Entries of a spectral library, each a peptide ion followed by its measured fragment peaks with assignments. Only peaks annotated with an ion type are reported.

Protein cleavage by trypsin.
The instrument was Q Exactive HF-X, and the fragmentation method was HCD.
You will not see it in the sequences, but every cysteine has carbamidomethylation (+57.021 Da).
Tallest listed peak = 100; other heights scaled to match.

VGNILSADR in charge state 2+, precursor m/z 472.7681
129.1040		55 a(2)
157.0991		15 b(2)
175.1213		38 y(1)
271.1440		56 b(3)
356.2333		21 a(4)
361.1878		8 y(3)
384.2309		9 b(4)
448.2206		64 y(4)
561.3066		100 y(5)
674.3914		19 y(6)
788.4363		12 y(7)
828.4293		8 y(8)-NH3
845.4584		31 y(8)
Estimated confidence: firm

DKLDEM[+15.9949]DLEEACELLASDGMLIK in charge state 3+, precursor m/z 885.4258
102.0567		13 E immonium
129.1045		23 y(1)-H2O
130.0887		18 y(1)-NH3
133.0447		18 C(cam) immonium
147.1146		37 y(1)
260.2008		16 y(2)
290.0840		22 int CE
361.1225		13 int EAC
373.2859		15 y(3)
403.1680		15 int CEL
474.2108		13 int ACEL
561.3491		21 y(5)
617.7711		12 b(10) 2+
676.3784		18 y(6)
763.4126		63 y(7)
797.8263		17 b(13) 2+
834.4503		100 y(8)
947.5353		60 y(9)
976.4430		15 b(8)
1060.6226		20 y(10)
1105.4946		15 b(9)
1189.6696		19 y(11)
1190.6821		23 y(11) isotope
1234.5260		12 b(10)
1305.5614		21 b(11)
Estimated confidence: firm

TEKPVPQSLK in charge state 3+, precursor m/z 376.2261
129.1042		100 y(1)-H2O
130.0882		32 y(1)-NH3
147.1149		48 y(1)
203.1057		28 a(2)
226.1217		18 int PQ
231.1008		17 b(2)
278.1641		9 b(5) 2+
286.6779		48 y(5) 2+
313.1548		13 int PQS
325.2291		12 int KPV
347.2336		30 y(3)
448.7885		10 y(8) 2+
458.2672		21 y(4)-NH3
475.2946		16 y(4)
537.3099		20 b(5)-H2O
555.3221		21 b(5)
572.3478		87 y(5)
768.4714		18 y(7)
Estimated confidence: firm